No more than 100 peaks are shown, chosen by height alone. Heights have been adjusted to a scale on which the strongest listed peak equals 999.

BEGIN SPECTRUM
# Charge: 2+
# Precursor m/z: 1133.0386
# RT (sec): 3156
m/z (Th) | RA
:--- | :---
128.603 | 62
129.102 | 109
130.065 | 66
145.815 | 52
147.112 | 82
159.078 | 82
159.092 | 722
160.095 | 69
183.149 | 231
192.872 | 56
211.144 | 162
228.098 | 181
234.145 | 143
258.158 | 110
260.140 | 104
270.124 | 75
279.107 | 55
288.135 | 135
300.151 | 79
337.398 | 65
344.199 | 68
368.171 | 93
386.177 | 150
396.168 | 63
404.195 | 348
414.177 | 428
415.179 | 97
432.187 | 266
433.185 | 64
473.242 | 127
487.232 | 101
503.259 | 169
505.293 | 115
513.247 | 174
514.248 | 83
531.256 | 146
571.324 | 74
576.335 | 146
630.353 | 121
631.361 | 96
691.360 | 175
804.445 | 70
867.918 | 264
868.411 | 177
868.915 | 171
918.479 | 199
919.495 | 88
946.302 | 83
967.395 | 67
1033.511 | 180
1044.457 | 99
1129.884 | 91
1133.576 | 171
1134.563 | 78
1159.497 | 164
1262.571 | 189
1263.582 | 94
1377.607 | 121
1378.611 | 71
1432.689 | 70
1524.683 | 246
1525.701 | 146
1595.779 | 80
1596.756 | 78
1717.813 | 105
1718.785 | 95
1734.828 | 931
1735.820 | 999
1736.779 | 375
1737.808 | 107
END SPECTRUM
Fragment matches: y1 +K 147.112, y2 +S 234.145, y5 +GTL 505.293, y6 +A 576.335, y7 +D 691.360, y8 +L 804.445, y9 +N 918.479, y10 +D 1033.511, y12 +ND 1262.571, y13 +D 1377.607, y14 +F 1524.683, y16 +PI 1734.828, y16++ 867.918, b4 432.187, b5 +V 531.256, y1-H2O 129.102, y16-NH3 1717.813, b3-H2O 228.098, b4-H2O 414.177, b5-H2O 513.247, a4 404.195, a5 503.259, int(GT) 159.078, int(PI-CO) 183.149, int(PI) 211.144, int(TW-CO) 260.140, int(TW-H2O) 270.124, int(TW) 288.135, int(PIFD) 473.242, immonium W 159.092, immonium W isotope 160.095, b4-H2O isotope 415.179, b5-H2O isotope 514.248, y12 isotope 1263.582, y13 isotope 1378.611, y16 isotope 1735.820
Leading candidate: GSTWVPIFDNDDNLDAGTLSK (firm, 99%)
Chemical formula: C99H149N25O36
Calculated monoisotopic mass: 2264.0597 Da
Mass error: +1.3 ppm
Share of listed intensity explained: 69%
Backbone bonds with an ion: 13 of 20
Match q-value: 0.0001
Neutral mass: 2264.063 Da

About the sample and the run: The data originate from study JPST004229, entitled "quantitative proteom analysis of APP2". Source organism: Arabidopsis thaliana. enzyme=trypsin. Run on Orbitrap Exploris 480, fragmented with HCD.